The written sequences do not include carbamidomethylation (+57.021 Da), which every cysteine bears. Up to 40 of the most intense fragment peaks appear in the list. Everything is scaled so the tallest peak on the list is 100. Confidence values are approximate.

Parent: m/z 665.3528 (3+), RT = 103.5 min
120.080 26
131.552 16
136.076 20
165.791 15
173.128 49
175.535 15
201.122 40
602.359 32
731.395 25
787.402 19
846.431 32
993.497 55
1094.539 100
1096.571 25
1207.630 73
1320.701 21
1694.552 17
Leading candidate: LSGTSDLLLTFDEAEVRK
Match probability: 90%
Other possibilities: none
Chemical formula: C87H144N22O31
Calculated monoisotopic mass: 1993.0368 Da
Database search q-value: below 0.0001
Protein match: Vinculin (VCL, P18206)
Protein's organism: Homo sapiens
Peptide ends: one end was not made by the enzyme
Stretches of unproven order: L1-S2, G3-L7, A14-K18
Fragment ions: [(120.080, "imm F"), (173.128, "a2"), (201.122, "b2"), (602.359, "y5"), (731.395, "y6"), (846.431, "y7"), (993.497, "y8"), (1094.539, "y9"), (1207.630, "y10"), (1320.701, "y11")]

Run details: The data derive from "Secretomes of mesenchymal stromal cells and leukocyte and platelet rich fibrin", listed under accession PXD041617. Organism(s): Homo sapiens. Enzyme used for proteolysis: trypsin. The peptide ions were fragmented by HCD; the mass spectrometer was LTQ Orbitrap Elite.